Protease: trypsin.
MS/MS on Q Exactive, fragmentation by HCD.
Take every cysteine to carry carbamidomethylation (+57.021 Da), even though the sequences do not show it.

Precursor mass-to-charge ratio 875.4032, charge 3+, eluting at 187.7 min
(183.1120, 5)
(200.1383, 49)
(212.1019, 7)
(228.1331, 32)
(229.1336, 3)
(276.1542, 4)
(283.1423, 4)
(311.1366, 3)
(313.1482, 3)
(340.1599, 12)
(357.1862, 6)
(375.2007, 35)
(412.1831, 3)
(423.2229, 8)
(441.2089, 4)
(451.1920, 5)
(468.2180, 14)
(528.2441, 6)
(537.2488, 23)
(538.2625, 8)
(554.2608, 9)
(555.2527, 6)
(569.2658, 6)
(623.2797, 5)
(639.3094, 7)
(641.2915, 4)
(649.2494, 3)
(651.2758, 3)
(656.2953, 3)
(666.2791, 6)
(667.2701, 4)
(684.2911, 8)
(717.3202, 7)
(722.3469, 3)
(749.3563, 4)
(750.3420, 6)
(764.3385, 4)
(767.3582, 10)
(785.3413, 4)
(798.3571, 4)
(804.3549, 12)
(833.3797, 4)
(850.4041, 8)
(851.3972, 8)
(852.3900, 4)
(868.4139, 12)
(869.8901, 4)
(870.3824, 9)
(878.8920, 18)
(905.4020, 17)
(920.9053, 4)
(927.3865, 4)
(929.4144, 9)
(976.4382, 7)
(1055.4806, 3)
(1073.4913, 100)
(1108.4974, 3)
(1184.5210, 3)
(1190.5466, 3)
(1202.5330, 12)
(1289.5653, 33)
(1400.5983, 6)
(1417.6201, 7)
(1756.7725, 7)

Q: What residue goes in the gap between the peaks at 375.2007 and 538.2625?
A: The separation is 163.0618, consistent with tyrosine (Y) at residue mass 163.0633.

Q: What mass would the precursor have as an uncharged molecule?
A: A neutral mass of 2623.188 Da follows from (m/z − 1.00728) × 3.

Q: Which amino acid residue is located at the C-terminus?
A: It is lysine (K).

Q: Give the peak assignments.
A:
200.1383: a2
212.1019: int(PN)
228.1331: b2
276.1542: y2
283.1423: int(FY-CO)
311.1366: int(FY)
313.1482: int(TPN)
340.1599: int(PNQ)
357.1862: b3-H2O
375.2007: b3
412.1831: int(FYT)
423.2229: y3
441.2089: int(TPNQ)
468.2180: int(PNQQ)
528.2441: y9-H2O++
537.2488: y9++
538.2625: b4
554.2608: y4
555.2527: int(PNQQS)
639.3094: b5
651.2758: int(PATSYM)
684.2911: int(PNQQSE)
717.3202: y5
749.3563: b7-H2O
750.3420: b7-NH3
764.3385: y13-H2O++
804.3549: y6
850.4041: b8-H2O
868.4139: b8
869.8901: y15-H2O++
870.3824: y15-NH3++
878.8920: y15++
905.4020: y7
920.9053: y16-NH3++
929.4144: y16++
976.4382: y8
1055.4806: y9-H2O
1073.4913: y9
1184.5210: y10-H2O
1190.5466: b11-NH3
1202.5330: y10
1289.5653: y11
1400.5983: y12-NH3
1417.6201: y12
1756.7725: y15

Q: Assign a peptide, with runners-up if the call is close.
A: NIFYTGATPNQQSEPATSYMFEK
Estimated confidence: confident

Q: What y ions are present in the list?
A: y2, y3, y4, y5, y6, y7, y8, y9, y10, y11, y12, y15 and y16.

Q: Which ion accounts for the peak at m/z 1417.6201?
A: Peak at m/z 1417.6201, assigned y12: the last 12 residues (QSEPATSYMFEK), charge 1+.

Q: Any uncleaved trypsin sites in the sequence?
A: Missed cleavages: none.

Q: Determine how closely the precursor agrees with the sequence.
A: The mass error is -0.9 ppm, as the calculated m/z is 875.4040.